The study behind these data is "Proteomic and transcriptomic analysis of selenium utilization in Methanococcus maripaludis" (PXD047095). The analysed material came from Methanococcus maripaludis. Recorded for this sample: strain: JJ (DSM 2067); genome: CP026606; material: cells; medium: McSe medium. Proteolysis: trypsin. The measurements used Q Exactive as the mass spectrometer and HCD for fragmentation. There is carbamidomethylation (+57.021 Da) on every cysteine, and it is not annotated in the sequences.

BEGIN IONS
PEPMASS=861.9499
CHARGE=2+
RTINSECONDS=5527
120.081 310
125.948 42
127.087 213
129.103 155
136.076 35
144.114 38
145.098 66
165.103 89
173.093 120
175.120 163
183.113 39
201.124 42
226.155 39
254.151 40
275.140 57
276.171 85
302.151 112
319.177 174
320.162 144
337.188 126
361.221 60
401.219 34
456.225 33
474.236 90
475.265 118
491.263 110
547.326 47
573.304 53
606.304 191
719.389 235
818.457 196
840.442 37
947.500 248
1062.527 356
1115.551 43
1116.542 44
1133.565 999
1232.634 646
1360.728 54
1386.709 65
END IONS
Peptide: TAFK[Carbamyl]VADEVLMNSVR - 90%
Calculated mass: 1721.8771 Da
Error: +4.8 ppm
Matched intensity: 80%
Cleavages seen: 12 of 14
Order taken from the database: T1-A2, S13-V14
Peak annotations: 175.120 = y1, 361.221 = y3, 475.265 = y4, 606.304 = y5, 719.389 = y6, 818.457 = y7, 947.500 = y8, 1062.527 = y9, 1133.565 = y10, 1232.634 = y11, 173.093 = b2, 320.162 = b3, 491.263 = b4, 401.219 = y7-NH3++, 1115.551 = y10-H2O, 1116.542 = y10-NH3, 1386.709 = y12-NH3, 302.151 = b3-H2O, 474.236 = b4-NH3, 573.304 = b5-NH3, 145.098 = a2, 319.177 = internal-FK[Carbamyl], 120.081 = Imm-F